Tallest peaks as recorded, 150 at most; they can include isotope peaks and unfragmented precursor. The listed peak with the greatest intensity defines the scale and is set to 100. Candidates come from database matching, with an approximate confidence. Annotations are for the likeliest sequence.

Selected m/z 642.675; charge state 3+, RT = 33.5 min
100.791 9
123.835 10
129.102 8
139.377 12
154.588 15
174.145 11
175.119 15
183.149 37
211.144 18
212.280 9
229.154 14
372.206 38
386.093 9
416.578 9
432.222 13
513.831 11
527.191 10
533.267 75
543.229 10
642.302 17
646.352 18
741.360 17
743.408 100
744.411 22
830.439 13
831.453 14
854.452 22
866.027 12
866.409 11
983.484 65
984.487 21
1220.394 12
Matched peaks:
- 175.119: y(1)
- 432.222: y(4)
- 533.267: y(5)
- 646.352: y(6)
- 743.408: y(7)
- 372.206: y(7)^2
- 830.439: y(8)
- 543.229: b(5)
- 741.360: b(7)
- 854.452: b(8)
- 983.484: b(9)
- 183.149: internal-PL-CO
- 211.144: internal-PL
- 744.411: y(7) M+1
- 984.487: b(9) M+1
Call: GQYGHVVIELSPLTAADR
Conf.: 0.50
Competing matches: GQYGHVVIELSPITAADR 0.50
Observed mass: 1925.003 Da

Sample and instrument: Digest: trypsin. Note that the data were acquired on Q Exactive with HCD fragmentation.